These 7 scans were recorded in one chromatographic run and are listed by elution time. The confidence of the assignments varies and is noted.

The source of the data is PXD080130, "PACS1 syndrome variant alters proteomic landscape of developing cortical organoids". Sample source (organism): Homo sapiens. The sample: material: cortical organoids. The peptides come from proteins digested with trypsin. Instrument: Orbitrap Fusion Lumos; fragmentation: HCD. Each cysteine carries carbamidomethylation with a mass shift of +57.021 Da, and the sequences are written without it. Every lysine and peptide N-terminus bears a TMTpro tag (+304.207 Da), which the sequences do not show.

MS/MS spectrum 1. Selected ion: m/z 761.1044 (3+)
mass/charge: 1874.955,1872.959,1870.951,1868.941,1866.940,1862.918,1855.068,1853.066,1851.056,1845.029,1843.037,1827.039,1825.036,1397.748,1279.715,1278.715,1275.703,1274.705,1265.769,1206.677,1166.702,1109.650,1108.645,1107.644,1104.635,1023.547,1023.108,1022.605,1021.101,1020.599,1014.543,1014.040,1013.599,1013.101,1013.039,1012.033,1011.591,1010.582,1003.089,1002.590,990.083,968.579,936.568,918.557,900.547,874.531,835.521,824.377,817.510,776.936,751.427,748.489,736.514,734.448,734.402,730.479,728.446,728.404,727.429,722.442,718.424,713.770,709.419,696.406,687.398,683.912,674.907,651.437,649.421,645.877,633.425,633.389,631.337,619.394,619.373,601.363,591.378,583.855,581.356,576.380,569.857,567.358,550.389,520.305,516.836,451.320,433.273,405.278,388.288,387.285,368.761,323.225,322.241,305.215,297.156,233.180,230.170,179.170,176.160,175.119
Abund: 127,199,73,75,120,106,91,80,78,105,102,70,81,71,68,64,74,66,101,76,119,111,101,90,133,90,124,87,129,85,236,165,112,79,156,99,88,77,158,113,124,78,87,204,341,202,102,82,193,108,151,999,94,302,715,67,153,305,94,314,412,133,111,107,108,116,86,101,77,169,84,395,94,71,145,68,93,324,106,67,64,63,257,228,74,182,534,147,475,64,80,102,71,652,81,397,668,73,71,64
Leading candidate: QSVDKVTS(+79.97)PTKV
Posterior probability: 0.65
Other candidates: QSVDKVT(+79.97)SPTKV (0.30)
Interpreted peaks (top candidate):
tag ion 305.22
a1 405.28
b1 433.27
b2 520.31
y2 550.39
b5++ 583.86
a3 591.38
b3-H2O 601.36
b3 619.37
b6++ 633.39
y3-H2O 633.43
y3 651.44
b7-H2O++ 674.91
b7++ 683.91
b8-H3PO4++ 718.42
prec-H3PO4+++ 728.45
y4-H2O 730.48
b4 734.40
y4 748.49
y5-H3PO4 817.51
y6-H3PO4 918.56
b5 1166.70
b6 1265.77

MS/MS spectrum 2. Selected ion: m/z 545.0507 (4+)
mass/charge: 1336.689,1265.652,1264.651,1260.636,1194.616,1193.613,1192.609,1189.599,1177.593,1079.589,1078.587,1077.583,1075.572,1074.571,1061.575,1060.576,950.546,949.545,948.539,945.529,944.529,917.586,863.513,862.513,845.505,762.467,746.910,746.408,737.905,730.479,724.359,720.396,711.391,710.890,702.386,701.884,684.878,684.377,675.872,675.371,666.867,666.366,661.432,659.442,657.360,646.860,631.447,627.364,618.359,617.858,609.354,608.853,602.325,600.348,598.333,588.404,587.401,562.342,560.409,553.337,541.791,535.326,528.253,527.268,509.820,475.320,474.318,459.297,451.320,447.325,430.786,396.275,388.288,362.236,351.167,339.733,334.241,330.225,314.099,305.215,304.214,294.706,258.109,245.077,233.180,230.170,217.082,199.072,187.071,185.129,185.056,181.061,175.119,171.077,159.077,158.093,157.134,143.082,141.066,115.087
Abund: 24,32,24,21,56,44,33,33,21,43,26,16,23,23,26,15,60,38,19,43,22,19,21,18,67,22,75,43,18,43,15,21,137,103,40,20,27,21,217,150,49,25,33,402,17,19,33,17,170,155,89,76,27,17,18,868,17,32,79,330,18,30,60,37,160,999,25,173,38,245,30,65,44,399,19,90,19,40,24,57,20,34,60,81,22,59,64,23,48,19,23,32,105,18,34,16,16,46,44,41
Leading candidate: GILAADESTGS(+79.97)IAKR
Posterior probability: 0.99
Interpreted peaks:
internal AA-CO 115.09
internal TG-H2O 141.07
internal AA 143.08
internal LA-CO 157.13
y1-NH3 158.09
internal TG 159.08
y1 175.12
internal LA 185.13
internal AD 187.07
internal ES-H2O 199.07
internal ES 217.08
internal DE 245.08
internal AAD 258.11
y2++ 304.21
tag ion 305.22
a1 334.24
y3++ 339.73
b1 362.24
y4++ 396.28
y5-H3PO4++ 430.79
a2 447.33
y6-H3PO4++ 459.30
b2 475.32
y7-H3PO4++ 509.82
y8-H3PO4++ 553.34
a3 560.41
b3 588.40
y8++ 602.33
y9-H3PO4++ 617.86
y9-H3PO4++ isotope 618.36
a4 631.45
b4 659.44
y3-NH3 661.43
y10-H3PO4++ 675.37
y10-H3PO4++ isotope 675.87
y11-H3PO4++ 710.89
y11-H3PO4++ isotope 711.39
y10++ 724.36
b5 730.48
y12-H3PO4++ 746.41
y12-H3PO4++ isotope 746.91
b6 845.51
y6-H3PO4 917.59
b8 1061.58

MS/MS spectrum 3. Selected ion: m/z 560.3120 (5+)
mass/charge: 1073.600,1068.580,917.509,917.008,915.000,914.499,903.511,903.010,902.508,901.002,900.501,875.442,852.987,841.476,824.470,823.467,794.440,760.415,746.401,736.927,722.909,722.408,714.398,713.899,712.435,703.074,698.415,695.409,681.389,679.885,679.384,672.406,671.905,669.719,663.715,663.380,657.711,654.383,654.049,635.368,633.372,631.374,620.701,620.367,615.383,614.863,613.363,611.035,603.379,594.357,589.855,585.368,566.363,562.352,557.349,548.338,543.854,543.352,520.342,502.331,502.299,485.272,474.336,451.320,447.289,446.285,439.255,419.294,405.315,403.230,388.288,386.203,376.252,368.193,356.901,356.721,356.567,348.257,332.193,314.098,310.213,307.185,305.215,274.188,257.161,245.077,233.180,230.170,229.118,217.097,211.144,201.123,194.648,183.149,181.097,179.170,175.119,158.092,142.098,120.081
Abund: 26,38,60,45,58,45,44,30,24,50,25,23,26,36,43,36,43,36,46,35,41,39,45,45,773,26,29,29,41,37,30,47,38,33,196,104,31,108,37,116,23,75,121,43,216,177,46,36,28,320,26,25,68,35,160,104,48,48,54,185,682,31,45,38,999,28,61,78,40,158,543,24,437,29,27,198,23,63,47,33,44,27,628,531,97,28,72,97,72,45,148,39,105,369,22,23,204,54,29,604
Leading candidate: AAFSKDES(+79.97)KEPIVEVR
Posterior probability: 0.99
Interpreted peaks:
Imm-F 120.08
y1-NH3 158.09
y1 175.12
internal PI-CO 183.15
internal VE-CO 201.12
internal PI 211.14
internal VE 229.12
internal DE 245.08
y2-NH3 257.16
y2 274.19
tag ion 305.22
internal PIV 310.21
a1 348.26
y6++ 356.72
b1 376.25
y3-NH3 386.20
y3 403.23
a2 419.29
internal EPIV 439.26
b2 447.29
y4-NH3 485.27
y4 502.30
internal SK-H2O 502.33
internal SK 520.34
internal KD 548.34
b5++ 557.35
internal KE 562.35
a3 566.36
b3 594.36
b6++ 614.86
y5 615.38
internal SKD 635.37
b4-H2O 663.38
y9-H3PO4++ 671.91
y9-H3PO4++ isotope 672.41
b7++ 679.38
b7++ isotope 679.89
b4 681.39
y6-NH3 695.41
y6 712.44
b8-H3PO4++ 713.90
b8-H3PO4++ isotope 714.40
y7-H2O 823.47
y7 841.48

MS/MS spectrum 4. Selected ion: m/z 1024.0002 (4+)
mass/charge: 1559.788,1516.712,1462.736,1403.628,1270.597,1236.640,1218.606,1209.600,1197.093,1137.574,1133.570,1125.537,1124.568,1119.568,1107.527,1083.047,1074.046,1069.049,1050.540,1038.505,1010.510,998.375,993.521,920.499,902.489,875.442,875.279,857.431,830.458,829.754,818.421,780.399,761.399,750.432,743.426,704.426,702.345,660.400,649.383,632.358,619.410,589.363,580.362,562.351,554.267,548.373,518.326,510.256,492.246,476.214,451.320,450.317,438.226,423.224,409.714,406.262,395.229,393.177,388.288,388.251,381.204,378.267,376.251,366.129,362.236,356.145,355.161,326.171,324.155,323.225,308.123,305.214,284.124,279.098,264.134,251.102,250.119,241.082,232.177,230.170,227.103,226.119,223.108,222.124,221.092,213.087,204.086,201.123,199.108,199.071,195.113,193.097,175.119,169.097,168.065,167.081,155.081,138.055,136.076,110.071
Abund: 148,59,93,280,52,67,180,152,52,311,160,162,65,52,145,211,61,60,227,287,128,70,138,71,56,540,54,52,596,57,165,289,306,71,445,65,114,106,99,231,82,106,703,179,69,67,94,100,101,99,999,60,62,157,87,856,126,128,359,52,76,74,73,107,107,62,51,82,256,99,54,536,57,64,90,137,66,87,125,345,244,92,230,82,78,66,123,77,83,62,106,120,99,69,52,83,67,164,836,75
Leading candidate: TPEEGGYSYDISEKTTS(+79.97)PPEVSGYSYEK
Posterior probability: 0.75
Other candidates: TPEEGGYSYDISEKTT(+79.97)SPPEVSGYSYEK (0.10); TPEEGGYSYDIS(+79.97)EKTTSPPEVSGYSYEK (0.05); TPEEGGYSYDISEKT(+79.97)TSPPEVSGYSYEK (0.05)
Interpreted peaks (top candidate):
Imm-Y 136.08
internal GY-CO 193.10
internal PP 195.11
internal PE-CO 199.11
internal IS 201.12
internal GY 221.09
internal YS-CO 223.11
internal PE 227.10
internal YS 251.10
internal YD 279.10
tag ion 305.21
internal GYS 308.12
internal PPE 324.16
internal PEV 326.17
internal PEE 356.15
internal SYD 366.13
a1 378.27
b1 406.26
internal PPEV 423.22
y1 451.32
internal PPEVS 510.26
y2-H2O 562.35
y2 580.36
b3 632.36
internal SEK 649.38
y3 743.43
internal SEKT 750.43
b4 761.40
y11++ 780.40
b5 818.42
y4 830.46
b6-H2O 857.43
b6 875.44
y5 993.52
a7 1010.51
b7 1038.51
y6 1050.54
b14-H2O++ 1074.05
b14++ 1083.05
b8-H2O 1107.53
y7-H2O 1119.57
b15-H2O++ 1124.57
b8 1125.54
b15++ 1133.57
y7 1137.57
b17-H3PO4++ 1218.61
y8 1236.64
b9-H2O 1270.60
b10 1403.63
y10 1462.74
b11 1516.71
y11 1559.79

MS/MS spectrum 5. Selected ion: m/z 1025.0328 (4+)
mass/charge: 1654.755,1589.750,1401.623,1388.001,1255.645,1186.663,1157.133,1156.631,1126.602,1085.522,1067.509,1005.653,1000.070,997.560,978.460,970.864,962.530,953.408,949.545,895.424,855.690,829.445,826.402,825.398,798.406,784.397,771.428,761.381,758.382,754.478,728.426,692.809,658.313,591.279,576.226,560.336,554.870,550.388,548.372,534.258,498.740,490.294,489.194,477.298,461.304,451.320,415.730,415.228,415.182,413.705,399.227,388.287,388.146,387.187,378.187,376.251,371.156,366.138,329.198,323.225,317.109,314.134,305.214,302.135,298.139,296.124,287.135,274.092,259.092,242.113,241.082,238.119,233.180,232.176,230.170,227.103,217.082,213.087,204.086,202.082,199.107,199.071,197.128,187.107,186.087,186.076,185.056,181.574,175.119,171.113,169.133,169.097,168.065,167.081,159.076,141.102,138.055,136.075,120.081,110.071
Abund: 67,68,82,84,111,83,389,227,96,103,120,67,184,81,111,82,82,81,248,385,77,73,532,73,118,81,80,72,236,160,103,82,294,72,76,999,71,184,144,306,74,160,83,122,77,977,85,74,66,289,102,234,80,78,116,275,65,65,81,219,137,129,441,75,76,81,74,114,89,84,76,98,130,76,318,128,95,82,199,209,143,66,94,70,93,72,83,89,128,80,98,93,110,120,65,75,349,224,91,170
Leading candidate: ATT(+79.97)PASTANSDVATIPTDTPLKEENEGFVK
Posterior probability: 0.98
Interpreted peaks:
Imm-F 120.08
internal TAN 287.14
internal PTD-H2O 296.12
internal SDV 302.14
tag ion 305.21
internal PTD 314.13
internal NSD 317.11
b1 376.25
internal DVAT 387.19
internal ANSD 388.15
internal PTDT 415.18
y1 451.32
b2 477.30
y2 550.39
b3-H3PO4 560.34
b3 658.31
b5-H3PO4 728.43
y4 754.48
y15+++ 771.43
a5 798.41
b5 826.40
b6-H2O 895.42
y11++ 949.55
y6 997.56
y12++ 1000.07
b8-H2O 1067.51
b8 1085.52
y7 1126.60
y15++ 1156.63
y15++ isotope 1157.13
y8 1255.65
b11 1401.62
b14-H2O 1654.76

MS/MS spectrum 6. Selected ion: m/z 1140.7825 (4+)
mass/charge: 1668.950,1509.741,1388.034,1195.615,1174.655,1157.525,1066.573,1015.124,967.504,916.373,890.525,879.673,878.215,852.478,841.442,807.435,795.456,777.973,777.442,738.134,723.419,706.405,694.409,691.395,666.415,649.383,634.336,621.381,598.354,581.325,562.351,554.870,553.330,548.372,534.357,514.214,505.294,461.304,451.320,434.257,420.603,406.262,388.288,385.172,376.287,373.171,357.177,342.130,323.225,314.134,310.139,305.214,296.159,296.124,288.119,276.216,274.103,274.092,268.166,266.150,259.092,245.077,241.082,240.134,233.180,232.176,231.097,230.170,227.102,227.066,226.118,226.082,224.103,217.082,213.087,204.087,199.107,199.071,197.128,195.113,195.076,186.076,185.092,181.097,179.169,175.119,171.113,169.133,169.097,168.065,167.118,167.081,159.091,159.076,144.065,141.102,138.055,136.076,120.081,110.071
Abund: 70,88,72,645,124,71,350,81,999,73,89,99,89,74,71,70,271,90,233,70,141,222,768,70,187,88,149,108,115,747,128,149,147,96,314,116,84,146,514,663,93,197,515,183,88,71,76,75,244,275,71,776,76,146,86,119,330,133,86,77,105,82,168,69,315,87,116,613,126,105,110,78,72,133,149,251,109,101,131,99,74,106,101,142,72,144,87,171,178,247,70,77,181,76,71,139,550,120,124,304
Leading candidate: EFITGDVEPTDAES(+79.97)EWHSENEEEEKLAGDM(+15.99)K
Posterior probability: 0.35
Other candidates: EFITGDVEPTDAESEWHS(+79.97)ENEEEEKLAGDM(+15.99)K (0.35); EFITGDVEPT(+79.97)DAESEWHSENEEEEKLAGDM(+15.99)K (0.15)
Interpreted peaks (top candidate):
Imm-H 110.07
Imm-F 120.08
Imm-W 159.09
internal TGD 274.10
internal TDA 288.12
internal PTD-H2O 296.12
tag ion 305.21
internal PTD 314.13
internal LAGD 357.18
internal TGDV 373.17
internal PTDA 385.17
a1 406.26
b1 434.26
y1 451.32
internal PTDAE 514.21
y2-CH4SO 534.36
a2 553.33
b2 581.33
y2 598.35
y3-CH4SO 649.38
a3 666.42
internal EEK 691.40
b3 694.41
y4-CH4SO 706.41
b4-H2O 777.44
b4 795.46
y5 841.44
b5 852.48
y6-CH4SO 890.53
b6 967.50
b7 1066.57
b8 1195.62

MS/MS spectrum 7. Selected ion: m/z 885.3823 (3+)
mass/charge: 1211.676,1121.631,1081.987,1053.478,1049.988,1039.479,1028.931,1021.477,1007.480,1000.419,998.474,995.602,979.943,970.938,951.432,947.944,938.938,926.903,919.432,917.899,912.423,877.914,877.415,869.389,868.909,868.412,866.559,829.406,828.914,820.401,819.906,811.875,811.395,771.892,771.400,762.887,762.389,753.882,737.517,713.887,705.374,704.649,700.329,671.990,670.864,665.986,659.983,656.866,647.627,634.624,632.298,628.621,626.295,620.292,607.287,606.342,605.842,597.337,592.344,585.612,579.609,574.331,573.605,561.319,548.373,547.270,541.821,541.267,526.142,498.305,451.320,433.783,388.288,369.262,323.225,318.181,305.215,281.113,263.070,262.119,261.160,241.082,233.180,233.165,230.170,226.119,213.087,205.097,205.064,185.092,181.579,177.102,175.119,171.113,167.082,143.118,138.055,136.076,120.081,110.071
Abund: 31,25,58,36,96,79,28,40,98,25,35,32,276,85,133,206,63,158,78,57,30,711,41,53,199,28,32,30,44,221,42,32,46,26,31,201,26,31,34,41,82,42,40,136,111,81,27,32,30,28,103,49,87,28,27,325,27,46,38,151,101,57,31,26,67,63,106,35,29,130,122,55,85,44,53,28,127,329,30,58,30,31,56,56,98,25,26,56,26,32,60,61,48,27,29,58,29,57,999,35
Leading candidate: KEESEES(+79.97)DDDM(+15.99)GFGLFD
Posterior probability: 0.99
Interpreted peaks:
Imm-F 120.08
internal GL-CO 143.12
internal GL 171.11
internal GF-CO 177.10
internal M(+15.99)G 205.06
internal GF 205.10
internal LF-CO 233.17
internal LF 261.16
internal GFG 262.12
internal DM(+15.99) 263.07
y2 281.11
tag ion 305.22
internal FGL 318.18
b1++ 369.26
b2++ 433.78
b3++ 498.31
b4++ 541.82
b5-H2O++ 597.34
b5++ 606.34
b6++ 670.86
b7-H3PO4++ 705.37
b1 737.52
b8-H3PO4++ 762.89
b8++ 811.88
b9-H3PO4++ 820.40
b2 866.56
b9++ 869.39
b10-H3PO4++ 877.91
b10-H2O++ 917.90
b10++ 926.90
b11-H3PO4++ 951.43
b12-H3PO4++ 979.94
b3 995.60
b11++ 1000.42
b12++ 1028.93
b13-H3PO4++ 1053.48
b14-H3PO4++ 1081.99
b5 1211.68